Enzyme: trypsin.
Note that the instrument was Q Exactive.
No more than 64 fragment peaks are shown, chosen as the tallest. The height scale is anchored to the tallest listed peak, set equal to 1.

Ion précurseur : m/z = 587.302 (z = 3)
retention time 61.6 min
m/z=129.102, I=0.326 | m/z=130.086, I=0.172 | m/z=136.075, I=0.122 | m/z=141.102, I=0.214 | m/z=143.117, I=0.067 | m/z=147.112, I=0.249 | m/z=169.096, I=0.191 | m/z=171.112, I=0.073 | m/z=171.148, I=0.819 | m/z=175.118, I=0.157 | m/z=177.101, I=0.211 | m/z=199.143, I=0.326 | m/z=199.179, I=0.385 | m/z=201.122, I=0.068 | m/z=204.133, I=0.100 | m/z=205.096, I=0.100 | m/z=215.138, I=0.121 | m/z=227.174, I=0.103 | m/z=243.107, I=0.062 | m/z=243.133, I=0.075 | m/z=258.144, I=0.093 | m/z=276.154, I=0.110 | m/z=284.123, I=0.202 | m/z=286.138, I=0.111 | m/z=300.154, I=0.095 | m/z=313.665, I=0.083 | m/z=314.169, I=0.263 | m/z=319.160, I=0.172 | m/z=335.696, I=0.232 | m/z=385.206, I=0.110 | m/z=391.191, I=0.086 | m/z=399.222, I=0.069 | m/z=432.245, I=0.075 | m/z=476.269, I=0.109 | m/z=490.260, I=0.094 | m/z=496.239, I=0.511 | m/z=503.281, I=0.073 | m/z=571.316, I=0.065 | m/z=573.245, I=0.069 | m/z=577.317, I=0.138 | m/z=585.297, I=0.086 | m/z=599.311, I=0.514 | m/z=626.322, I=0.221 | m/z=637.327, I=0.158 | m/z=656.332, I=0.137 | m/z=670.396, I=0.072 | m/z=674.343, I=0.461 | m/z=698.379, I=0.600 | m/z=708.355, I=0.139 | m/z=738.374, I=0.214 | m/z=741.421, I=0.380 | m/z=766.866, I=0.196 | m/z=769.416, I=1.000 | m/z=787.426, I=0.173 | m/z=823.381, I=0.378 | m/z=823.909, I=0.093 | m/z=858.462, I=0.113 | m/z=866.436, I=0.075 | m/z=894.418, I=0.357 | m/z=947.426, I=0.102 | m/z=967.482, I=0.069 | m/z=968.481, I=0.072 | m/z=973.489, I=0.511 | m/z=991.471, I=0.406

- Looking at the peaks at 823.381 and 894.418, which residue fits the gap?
  Gap: 71.037 | Match: alanine (A) | Residue mass: 71.037

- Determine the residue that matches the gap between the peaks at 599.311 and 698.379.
  The step is 99.068; valine (V) has residue mass 99.068 and matches it.

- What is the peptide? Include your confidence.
  1) LAREEVAPADMTSLEK - near certain, 99%

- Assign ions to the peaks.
    129.102 y1-18
  130.086 y1-17
  147.112 y1
  258.144 y2-18
  276.154 y2
  284.123 internal-PAD
  300.154 internal-EVA
  476.269 y4
  496.239 y9^2
  571.316 a5
  577.317 y5
  599.311 b5
  698.379 b6
  708.355 y6
  741.421 a7
  769.416 b7
  823.381 y7
  823.909 y15^2
  894.418 y8
  991.471 y9

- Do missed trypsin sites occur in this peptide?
  1; cleavage was missed after R3.

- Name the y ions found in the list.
  y1, y2, y4, y5, y6, y7, y8, y9 and y15.